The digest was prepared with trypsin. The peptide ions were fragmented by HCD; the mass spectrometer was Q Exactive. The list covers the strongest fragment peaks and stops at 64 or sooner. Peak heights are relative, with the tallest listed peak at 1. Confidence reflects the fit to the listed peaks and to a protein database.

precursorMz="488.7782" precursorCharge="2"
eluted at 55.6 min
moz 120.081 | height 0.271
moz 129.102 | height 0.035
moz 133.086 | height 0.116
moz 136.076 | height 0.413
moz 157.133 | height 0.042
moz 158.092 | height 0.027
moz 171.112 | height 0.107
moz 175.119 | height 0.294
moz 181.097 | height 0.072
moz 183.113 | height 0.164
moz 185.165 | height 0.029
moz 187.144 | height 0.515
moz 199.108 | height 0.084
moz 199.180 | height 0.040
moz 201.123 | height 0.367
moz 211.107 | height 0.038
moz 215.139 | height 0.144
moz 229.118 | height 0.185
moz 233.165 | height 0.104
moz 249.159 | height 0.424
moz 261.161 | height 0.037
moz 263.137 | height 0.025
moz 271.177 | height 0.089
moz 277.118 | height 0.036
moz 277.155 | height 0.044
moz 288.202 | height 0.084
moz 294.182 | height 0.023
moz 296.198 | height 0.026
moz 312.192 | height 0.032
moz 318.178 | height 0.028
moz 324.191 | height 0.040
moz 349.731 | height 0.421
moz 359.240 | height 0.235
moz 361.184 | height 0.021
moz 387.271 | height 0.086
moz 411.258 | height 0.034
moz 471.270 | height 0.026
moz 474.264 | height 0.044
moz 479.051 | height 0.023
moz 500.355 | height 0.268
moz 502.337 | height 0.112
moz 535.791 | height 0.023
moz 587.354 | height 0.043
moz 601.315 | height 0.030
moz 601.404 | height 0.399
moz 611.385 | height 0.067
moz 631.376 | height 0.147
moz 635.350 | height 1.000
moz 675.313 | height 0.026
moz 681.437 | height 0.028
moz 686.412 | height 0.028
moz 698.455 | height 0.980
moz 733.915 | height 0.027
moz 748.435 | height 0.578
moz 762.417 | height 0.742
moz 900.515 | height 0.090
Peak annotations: 175.119 [y_1], 288.202 [y_2], 359.240 [y_3], 635.350 [y_5], 318.178 [y_5(2+)], 748.435 [y_6], 229.118 [b_2], 158.092 [y_1-NH3], 271.177 [y_2-NH3], 211.107 [b_2-H2O], 324.191 [b_3-H2O], 201.123 [a_2], 120.081 [imm. F]
Sequence: EVIFEAIR
Reliability: almost certain, 98%
Chemical formula: C45H73N11O13
Intensity explained: 34%
Cleavages seen: 5 of 7
Precursor neutral mass: 975.542 Da
Order taken from the database: E1-V2, F4-E5